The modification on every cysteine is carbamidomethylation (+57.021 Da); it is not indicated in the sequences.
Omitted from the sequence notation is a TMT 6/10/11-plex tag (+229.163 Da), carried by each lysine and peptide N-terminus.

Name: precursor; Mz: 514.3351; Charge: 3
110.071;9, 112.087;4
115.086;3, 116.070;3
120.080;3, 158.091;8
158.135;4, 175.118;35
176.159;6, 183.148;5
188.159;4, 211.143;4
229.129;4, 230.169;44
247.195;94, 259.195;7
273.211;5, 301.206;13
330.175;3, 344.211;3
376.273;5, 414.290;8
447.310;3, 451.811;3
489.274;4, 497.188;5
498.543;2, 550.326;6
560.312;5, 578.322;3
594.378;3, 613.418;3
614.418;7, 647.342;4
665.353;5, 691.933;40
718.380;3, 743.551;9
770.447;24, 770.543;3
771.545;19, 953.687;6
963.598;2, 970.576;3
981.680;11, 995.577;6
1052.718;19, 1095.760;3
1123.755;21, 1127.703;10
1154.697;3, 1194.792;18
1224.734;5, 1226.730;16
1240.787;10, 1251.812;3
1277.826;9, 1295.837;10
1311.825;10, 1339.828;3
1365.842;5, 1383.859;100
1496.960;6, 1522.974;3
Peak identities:
112.087: imm. R-NH3
158.091: y1-NH3
175.118: y1
229.129: y2-NH3
230.169: whole tag
273.211: a1
301.206: b1
330.175: y3-NH3
414.290: b2
489.274: y5
560.312: y6
743.551: a3
770.447: y8
771.545: b3
953.687: a5
981.680: b5
1052.718: b6
1095.760: a7
1123.755: b7
1127.703: y9
1194.792: b8
1240.787: y10
1277.826: b9-H2O
1295.837: b9
Ranking:
1) AIKPLAAATAR, 99%
Molecular formula: C64[13C]8H127N17[15N]2O17
Monoisotopic mass: 1539.9866 Da
Precursor error: -2.1 ppm
Share of listed intensity explained: 43%
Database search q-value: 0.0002
Source protein: Trifunctional purine biosynthetic protein adenosine-3 (NEMVEDRAFT_v1g114087, A7SD96)
Taxon: Nematostella vectensis
Precursor neutral mass: 1539.983 Da
Residues whose order the peaks leave open: P4-L5

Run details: The sample was prepared from Nematostella vectensis. Recorded for this sample: material: decellularized mesoglea (extracellular matrix). Enzyme: trypsin. Data acquired on Q Exactive.